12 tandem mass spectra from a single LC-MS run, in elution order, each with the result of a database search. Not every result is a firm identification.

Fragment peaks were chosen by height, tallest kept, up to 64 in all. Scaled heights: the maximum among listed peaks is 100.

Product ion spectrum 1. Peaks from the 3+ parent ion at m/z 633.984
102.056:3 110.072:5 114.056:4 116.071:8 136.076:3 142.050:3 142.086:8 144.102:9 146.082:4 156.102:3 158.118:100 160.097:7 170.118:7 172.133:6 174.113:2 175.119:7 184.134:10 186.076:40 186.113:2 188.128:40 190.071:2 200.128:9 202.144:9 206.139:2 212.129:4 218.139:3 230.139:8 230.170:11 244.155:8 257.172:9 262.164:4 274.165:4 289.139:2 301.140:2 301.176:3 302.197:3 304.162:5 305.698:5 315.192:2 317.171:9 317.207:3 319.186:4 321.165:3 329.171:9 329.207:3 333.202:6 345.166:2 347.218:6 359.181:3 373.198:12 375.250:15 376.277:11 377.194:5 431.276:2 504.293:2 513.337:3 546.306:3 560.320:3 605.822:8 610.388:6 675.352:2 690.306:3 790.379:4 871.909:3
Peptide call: [TMT6plex]-QSTEN[Deamidated]ADQDAPHK[TMT6plex] (0.15); else [TMT6plex]-SK[TMT6plex]EEYDQEEER (0.10); else something unlisted (0.75)
Matched peaks, taking the likeliest candidate: 102.06: imm. E; 110.07: imm. H; 230.17: whole tag; 257.17: y2++; 305.70: y3++; 376.28: y1+; 513.34: y2+; 546.31: b3+; 610.39: y3+; 675.35: b4+; 790.38: b5+

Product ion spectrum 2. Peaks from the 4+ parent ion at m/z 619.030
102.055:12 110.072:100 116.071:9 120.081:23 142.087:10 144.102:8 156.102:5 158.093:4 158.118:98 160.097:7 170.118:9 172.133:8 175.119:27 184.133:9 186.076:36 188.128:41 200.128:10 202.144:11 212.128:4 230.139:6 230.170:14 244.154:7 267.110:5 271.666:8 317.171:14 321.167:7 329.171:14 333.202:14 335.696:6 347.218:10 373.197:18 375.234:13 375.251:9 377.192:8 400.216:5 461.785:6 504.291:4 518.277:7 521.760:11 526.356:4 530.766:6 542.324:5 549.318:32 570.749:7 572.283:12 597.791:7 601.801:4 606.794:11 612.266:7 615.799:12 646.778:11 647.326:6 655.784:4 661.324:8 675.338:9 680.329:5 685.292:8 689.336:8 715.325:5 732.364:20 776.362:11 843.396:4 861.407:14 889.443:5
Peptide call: [TMT6plex]-S[Phospho]RSQEQDTSFHEANGDTVR (0.55); else [TMT6plex]-SRS[Phospho]QEQDTSFHEANGDTVR (0.45)
Matched peaks, taking the likeliest candidate: 102.06: imm. E; 110.07: imm. H; 120.08: imm. F; 158.09: y1-NH3+; 175.12: y1+; 230.17: whole tag; 271.67: b3-H3PO4++; 335.70: b4-H3PO4++; 375.23: y3+; 400.22: b5-H3PO4++; 521.76: b7-H3PO4++; 542.32: b3-H3PO4+; 570.75: b7++; 572.28: b8-H3PO4++; 612.27: b8-H2O++; 615.80: b9-H3PO4++; 655.78: b9-H2O++; 661.32: y6+; 689.34: b10-H3PO4++; 732.36: y7+; 843.40: y8-H2O+; 861.41: y8+

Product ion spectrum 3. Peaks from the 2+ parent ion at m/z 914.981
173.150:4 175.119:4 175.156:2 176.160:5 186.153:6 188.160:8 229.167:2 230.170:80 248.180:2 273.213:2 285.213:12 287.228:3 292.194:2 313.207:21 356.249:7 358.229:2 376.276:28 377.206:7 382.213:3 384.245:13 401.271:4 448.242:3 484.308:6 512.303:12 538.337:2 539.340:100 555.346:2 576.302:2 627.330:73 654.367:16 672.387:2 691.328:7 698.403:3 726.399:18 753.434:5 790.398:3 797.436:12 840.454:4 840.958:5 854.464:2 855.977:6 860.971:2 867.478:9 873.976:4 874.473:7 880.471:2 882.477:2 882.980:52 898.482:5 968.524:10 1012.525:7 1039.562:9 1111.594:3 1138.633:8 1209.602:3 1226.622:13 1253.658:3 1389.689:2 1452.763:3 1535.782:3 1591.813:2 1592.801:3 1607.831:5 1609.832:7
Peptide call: [TMT6plex]-M[Oxidation]AQDVATNVN[Deamidated]YK[TMT6plex] (0.99)
Matched peaks: 230.17: whole tag; 376.28: y1+; 377.21: b1+; 384.25: b2-CH4SO+; 448.24: b2+; 512.30: b3-CH4SO+; 539.34: y2+; 576.30: b3+; 627.33: y9++; 654.37: y3+; 691.33: b4+; 726.40: b5-CH4SO+; 753.43: y4+; 790.40: b5+; 797.44: b6-CH4SO+; 867.48: y5+; 882.98: prec-CH4SO++; 898.48: b7-CH4SO+; 968.52: y6+; 1012.53: b8-CH4SO+; 1039.56: y7+; 1111.59: b9-CH4SO+; 1138.63: y8+; 1226.62: b10-CH4SO+; 1253.66: y9+; 1389.69: b11-CH4SO+; 1452.76: y11+

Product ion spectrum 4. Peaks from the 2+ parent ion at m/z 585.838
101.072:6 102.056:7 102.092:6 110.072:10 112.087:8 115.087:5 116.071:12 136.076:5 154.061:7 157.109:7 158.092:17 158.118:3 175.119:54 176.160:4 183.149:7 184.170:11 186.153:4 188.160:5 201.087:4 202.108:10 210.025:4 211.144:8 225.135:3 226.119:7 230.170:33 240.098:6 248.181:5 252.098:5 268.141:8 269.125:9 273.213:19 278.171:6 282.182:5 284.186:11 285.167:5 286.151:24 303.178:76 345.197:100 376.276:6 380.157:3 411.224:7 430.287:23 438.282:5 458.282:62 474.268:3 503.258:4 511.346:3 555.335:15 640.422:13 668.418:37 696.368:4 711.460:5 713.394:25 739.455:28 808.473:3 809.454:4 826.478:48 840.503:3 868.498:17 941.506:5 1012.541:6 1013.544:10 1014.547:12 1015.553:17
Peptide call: [TMT6plex]-DLPLAEQR (0.99)
Matched peaks: 101.07: imm. Q; 102.06: imm. E; 112.09: imm. R-NH3; 157.11: y1-H2O+; 158.09: y1-NH3+; 175.12: y1+; 183.15: internal LP-CO; 201.09: internal AE; 211.14: internal LP; 230.17: whole tag; 282.18: internal PLA; 285.17: y2-H2O+; 286.15: y2-NH3+; 303.18: y2+; 345.20: b1+; 411.22: internal PLAE; 430.29: a2+; 458.28: b2+; 503.26: y4+; 555.34: b3+; 640.42: a4+; 668.42: b4+; 696.37: y6-NH3+; 711.46: a5+; 713.39: y6+; 739.46: b5+; 808.47: y7-H2O+; 809.45: y7-NH3+; 826.48: y7+; 840.50: a6+; 868.50: b6+

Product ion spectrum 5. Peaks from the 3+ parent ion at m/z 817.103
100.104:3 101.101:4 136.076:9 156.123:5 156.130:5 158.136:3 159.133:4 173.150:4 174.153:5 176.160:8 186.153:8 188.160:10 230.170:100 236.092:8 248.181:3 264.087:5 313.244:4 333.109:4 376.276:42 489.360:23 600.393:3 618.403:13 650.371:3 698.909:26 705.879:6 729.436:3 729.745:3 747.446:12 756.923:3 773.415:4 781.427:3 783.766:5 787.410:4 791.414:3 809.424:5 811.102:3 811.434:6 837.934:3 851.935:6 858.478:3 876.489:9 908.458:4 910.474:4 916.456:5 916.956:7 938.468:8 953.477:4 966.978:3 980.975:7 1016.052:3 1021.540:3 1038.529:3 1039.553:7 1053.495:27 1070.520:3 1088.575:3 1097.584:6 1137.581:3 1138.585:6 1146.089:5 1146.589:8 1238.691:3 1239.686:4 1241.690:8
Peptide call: [TMT6plex]-YSTK[Succinyl]EDK[TMT6plex]YEEEIK[TMT6plex] (0.90)
Matched peaks: 136.08: imm. Y; 230.17: whole tag; 376.28: y1+; 489.36: y2+; 600.39: y3-H2O+; 618.40: y3+; 650.37: internal K[TMT6plex]YE; 698.91: y7++; 705.88: b7++; 729.44: y4-H2O+; 747.45: y4+; 781.43: a4+; 787.41: b8++; 791.41: b4-H2O+; 809.42: b4+; 811.10: prec-H2O+++; 811.43: prec-NH3+++; 851.94: b9++; 858.48: y5-H2O+; 876.49: y5+; 910.47: a5+; 916.46: b10++; 916.96: b10++ M+1; 938.47: b5+; 980.98: b11++; 1021.54: y6-H2O+; 1039.55: y6+; 1053.50: b6+

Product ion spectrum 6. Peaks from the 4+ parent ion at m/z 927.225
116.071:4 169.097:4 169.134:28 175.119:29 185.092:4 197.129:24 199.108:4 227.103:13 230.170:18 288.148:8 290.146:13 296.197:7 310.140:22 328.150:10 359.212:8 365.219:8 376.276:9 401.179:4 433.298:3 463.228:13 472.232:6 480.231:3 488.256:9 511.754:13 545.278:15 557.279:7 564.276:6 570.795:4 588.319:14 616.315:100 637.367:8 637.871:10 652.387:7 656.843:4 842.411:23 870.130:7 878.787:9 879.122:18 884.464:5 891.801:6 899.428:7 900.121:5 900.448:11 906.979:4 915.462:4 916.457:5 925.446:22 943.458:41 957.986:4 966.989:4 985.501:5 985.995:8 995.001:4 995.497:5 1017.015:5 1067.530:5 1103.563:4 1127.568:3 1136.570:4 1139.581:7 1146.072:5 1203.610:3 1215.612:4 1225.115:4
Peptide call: [TMT6plex]-EEGAPETPVVSATTVGTLARPGPEPAPATDERDR with an M+3 precursor (0.90)
Matched peaks: 169.10: internal AP; 169.13: internal PV-CO; 175.12: y1+; 197.13: internal PV; 199.11: internal TP; 227.10: internal PE; 230.17: whole tag; 288.15: y4++; 290.15: y2+; 296.20: internal PVV; 310.14: internal PET-H2O; 328.15: internal PET; 359.21: b1+; 401.18: internal DER; 480.23: y8++; 488.26: b2+; 545.28: b3+; 557.28: y4-H2O+; 564.28: y10++; 588.32: a4+; 616.32: b4+; 842.41: b6+; 915.46: y17-H2O++; 925.45: b7-H2O+; 943.46: b7+; 995.00: y19-NH3++; 995.50: y19-NH3++ M+1; 1103.56: y21++; 1139.58: b9+

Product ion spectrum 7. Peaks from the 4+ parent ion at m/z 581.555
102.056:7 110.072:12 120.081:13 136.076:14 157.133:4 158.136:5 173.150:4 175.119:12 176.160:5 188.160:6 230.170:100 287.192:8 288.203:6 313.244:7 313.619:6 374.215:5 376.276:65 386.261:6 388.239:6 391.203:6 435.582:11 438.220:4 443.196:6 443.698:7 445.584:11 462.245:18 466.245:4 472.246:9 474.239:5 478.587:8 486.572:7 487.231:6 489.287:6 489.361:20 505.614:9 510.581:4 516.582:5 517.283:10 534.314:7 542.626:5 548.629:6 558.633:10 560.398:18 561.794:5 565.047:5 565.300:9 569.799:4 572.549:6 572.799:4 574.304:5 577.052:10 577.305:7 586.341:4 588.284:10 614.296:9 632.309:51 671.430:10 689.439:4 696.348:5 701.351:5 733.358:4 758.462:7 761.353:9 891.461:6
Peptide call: [TMT6plex]-GTEDELDK[TMT6plex]YSEALK[TMT6plex] plus a calcium ion in place of two protons (+37.947 Da), site not determined (0.90)
Matched peaks: 102.06: imm. E; 136.08: imm. Y; 230.17: whole tag; 287.19: b1+; 376.28: y1+; 388.24: b2+; 445.58: y7+++; 489.29: a3+; 489.36: y2+; 517.28: b3+; 560.40: y3+; 577.05: prec-H2O++++; 577.31: prec-H2O++++ M+1; 614.30: b4-H2O+; 632.31: b4+; 733.36: a5+; 761.35: b5+

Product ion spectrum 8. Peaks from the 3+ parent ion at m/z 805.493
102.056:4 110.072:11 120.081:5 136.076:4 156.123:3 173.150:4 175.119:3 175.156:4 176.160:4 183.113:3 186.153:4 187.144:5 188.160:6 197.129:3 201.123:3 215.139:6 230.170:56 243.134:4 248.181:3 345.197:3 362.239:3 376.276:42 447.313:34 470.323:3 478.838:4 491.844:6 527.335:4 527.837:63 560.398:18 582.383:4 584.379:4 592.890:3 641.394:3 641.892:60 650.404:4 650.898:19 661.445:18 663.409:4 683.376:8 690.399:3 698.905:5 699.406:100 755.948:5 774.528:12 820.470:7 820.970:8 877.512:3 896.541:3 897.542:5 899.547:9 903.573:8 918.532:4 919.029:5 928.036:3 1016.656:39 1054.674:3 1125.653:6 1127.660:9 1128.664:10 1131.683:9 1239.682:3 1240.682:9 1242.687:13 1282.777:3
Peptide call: no confident match

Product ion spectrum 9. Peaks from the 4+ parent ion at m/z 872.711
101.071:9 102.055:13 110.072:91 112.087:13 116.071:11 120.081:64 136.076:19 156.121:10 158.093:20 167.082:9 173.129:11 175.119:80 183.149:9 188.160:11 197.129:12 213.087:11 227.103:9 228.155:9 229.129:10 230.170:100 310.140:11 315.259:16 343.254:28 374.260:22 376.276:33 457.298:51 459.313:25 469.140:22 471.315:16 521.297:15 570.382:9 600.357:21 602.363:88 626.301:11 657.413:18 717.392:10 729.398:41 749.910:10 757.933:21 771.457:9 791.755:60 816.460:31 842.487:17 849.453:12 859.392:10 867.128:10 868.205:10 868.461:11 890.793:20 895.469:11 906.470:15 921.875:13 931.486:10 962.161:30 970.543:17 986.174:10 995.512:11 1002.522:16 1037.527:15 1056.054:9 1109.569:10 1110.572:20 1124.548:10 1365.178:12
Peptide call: [TMT6plex]-LQEEIQLREEAENN[Deamidated]LAAFRADVDAATLAR with an M+1 precursor (0.70); else [TMT6plex]-LQEEIQLREEAEN[Deamidated]NLAAFRADVDAATLAR with an M+1 precursor (0.15); else something unlisted (0.15)
Matched peaks, taking the likeliest candidate: 101.07: imm. Q; 102.06: imm. E; 112.09: imm. R-NH3; 120.08: imm. F; 158.09: y1-NH3+; 175.12: y1+; 229.13: y2-NH3+; 230.17: whole tag; 315.26: a1+; 343.25: b1+; 471.32: b2+; 600.36: b3+; 602.36: y6+; 717.39: y7+; 729.40: b4+; 816.46: y8+; 842.49: b5+; 849.45: b12++; 868.21: prec-NH3++++; 868.46: prec-NH3++++ M+1; 895.47: y17++; 906.47: b13++; 931.49: y9+; 970.54: b6+; 986.17: b24+++; 995.51: y19++; 1002.52: y10+; 1056.05: b16++; 1124.55: y21++

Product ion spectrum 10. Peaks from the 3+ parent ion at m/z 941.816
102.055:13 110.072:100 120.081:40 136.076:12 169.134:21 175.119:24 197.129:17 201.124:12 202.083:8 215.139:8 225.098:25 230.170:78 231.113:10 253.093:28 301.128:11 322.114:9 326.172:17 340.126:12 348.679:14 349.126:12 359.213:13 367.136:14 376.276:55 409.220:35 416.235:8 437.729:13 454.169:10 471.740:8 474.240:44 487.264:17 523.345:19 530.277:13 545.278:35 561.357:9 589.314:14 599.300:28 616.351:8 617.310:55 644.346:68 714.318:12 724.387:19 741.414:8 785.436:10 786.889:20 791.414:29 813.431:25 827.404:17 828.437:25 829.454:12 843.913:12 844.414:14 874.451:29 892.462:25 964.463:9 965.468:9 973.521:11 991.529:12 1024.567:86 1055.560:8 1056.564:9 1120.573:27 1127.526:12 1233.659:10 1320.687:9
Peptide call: [TMT6plex]-GENSPVEINSVLLDYHLW[Trp->Kynurenin]DYAR (0.85); else something unlisted (0.15)
Matched peaks: 102.06: imm. E; 110.07: imm. H; 136.08: imm. Y; 175.12: y1+; 230.17: whole tag; 326.17: internal PVE; 409.22: y3+; 416.24: b2+; 530.28: b3+; 589.31: a4+; 599.30: b4-H2O+; 617.31: b4+; 714.32: y5+; 785.44: a6+; 813.43: b6+; 827.40: y6+; 964.46: y7+; 965.47: y7+ M+1; 1055.56: b8+; 1056.56: b8+ M+1; 1127.53: y8+

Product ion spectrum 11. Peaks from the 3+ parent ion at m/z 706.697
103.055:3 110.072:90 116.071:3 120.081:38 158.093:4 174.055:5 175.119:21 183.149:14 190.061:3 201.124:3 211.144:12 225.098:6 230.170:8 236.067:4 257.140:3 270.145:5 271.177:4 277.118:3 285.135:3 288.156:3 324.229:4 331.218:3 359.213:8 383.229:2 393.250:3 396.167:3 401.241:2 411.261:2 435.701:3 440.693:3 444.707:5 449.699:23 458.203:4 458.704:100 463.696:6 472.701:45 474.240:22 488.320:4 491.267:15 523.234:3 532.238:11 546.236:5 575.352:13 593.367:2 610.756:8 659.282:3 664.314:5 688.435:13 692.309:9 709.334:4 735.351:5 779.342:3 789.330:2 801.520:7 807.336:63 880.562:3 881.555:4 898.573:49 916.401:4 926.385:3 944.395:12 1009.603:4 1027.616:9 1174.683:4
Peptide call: [TMT6plex]-EDW[Dioxidation]DHFEPLLSSLLR (0.90)
Matched peaks: 110.07: imm. H; 120.08: imm. F; 158.09: y1-NH3+; 175.12: y1+; 183.15: internal PL-CO; 201.12: internal LS; 211.14: internal PL; 230.17: whole tag; 257.14: internal HF-CO; 270.15: internal LSS-H2O; 271.18: y2-NH3+; 277.12: internal FE; 285.14: internal HF; 288.16: internal LSS; 324.23: internal PLL; 331.22: a1+; 359.21: b1+; 401.24: internal LLSS; 411.26: internal PLLS; 463.70: b5-H2O++; 472.70: b5++; 474.24: b2+; 488.32: y4+; 546.24: b6++; 575.35: y5+; 610.76: b7++; 659.28: b8++; 664.31: a3+; 688.44: y6+; 692.31: b3+; 779.34: a4+; 789.33: b4-H2O+; 801.52: y7+; 807.34: b4+; 880.56: y8-H2O+; 898.57: y8+; 916.40: a5+; 926.39: b5-H2O+; 944.40: b5+; 1009.60: y9-H2O+; 1027.62: y9+; 1174.68: y10+

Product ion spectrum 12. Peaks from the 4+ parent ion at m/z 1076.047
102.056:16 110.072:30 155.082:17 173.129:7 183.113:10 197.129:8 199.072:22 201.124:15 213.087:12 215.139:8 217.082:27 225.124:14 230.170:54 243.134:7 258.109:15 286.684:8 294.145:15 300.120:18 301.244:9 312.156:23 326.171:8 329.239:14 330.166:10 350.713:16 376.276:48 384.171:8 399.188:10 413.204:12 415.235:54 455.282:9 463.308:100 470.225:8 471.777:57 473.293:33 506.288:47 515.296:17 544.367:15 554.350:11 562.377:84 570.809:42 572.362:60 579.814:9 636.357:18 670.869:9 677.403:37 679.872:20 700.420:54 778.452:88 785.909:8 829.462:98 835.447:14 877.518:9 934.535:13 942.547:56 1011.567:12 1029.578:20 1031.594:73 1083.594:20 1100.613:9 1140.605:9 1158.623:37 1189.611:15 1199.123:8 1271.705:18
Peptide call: unknown

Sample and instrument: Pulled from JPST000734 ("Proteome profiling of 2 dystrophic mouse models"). The analysed material came from Mus musculus. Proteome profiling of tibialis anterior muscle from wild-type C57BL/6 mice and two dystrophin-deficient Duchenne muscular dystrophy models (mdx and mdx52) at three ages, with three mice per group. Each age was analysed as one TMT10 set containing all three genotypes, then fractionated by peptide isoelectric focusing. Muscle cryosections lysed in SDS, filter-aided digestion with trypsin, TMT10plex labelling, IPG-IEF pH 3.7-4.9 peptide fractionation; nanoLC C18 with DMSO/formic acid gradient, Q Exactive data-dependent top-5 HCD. Sample conditions: strain: C57BL/6 background; material: tibialis anterior muscle; health: mixed: healthy and Duchenne muscular dystrophy models; time: 16 weeks of age; multiplexed genotypes: wild type, mdx, mdx52 (3 mice each); fraction: IEF fraction 30. Cleavage enzyme: trypsin. The fragmentation method was HCD, and the measurements were made on Q Exactive.